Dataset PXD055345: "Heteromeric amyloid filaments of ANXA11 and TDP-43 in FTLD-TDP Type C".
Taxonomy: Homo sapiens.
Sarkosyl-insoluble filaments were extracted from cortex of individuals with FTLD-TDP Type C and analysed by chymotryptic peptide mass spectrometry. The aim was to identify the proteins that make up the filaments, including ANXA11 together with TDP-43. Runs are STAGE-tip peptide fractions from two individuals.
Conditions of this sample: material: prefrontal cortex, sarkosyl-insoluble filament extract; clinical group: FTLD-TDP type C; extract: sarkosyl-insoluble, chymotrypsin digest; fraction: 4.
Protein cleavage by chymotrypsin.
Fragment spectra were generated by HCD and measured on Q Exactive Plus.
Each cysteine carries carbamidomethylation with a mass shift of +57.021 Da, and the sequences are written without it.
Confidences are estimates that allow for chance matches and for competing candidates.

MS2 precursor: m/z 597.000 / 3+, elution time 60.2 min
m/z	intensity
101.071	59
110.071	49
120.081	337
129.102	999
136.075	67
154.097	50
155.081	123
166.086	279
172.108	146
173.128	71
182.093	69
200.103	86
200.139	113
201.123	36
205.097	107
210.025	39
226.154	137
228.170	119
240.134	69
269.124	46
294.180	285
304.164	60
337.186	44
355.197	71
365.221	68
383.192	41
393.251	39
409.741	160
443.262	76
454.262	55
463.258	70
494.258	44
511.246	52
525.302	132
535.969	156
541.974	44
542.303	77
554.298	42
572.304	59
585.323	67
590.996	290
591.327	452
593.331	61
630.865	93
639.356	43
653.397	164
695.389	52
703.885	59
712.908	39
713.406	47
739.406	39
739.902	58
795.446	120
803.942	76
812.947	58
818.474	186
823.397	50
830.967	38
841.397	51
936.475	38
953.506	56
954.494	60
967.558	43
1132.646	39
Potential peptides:
1. QASIEKGGSLPKVEAKF (confidence 99%)
PTMs: none; Molecular formula: C80H133N21O25; Calculated monoisotopic mass: 1787.9781 Da; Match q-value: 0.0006; Protein: Nucleophosmin (NPM1, P06748); Residues: 252-268; Cleavage: one end was not made by the enzyme; Residues the ladder does not order: S3-I4, K6-L10, P11-K12
Peak annotations: 166.086 [y1], 294.180 [y2], 365.221 [y3], 494.258 [y4], 593.331 [y5], 818.474 [y7], 409.741 [y7^2], 630.865 [y12^2], 695.389 [y13^2], 795.446 [y15^2], 830.967 [y16^2], 200.103 [b2], 182.093 [b2-18], 269.124 [b3-18], 383.192 [b4-17], 511.246 [b5-18], 841.397 [b9-17], 953.506 [b10-18], 954.494 [b10-17], 703.885 [b14-18^2], 739.406 [b15-18^2], 803.942 [b16-17^2], 101.071 [a1], 172.108 [a2], 590.996 [prec-18^3], 591.327 [prec-17^3], 173.128 [int SI-28], 200.139 [int AK], 201.123 [int SI], 226.154 [int PK], 228.170 [int KV], 355.197 [int GSLP], 454.262 [int PKVE], 525.302 [int PKVEA], 653.397 [int PKVEAK], 120.081 [Imm-F], 739.902 [b15-18^2+i]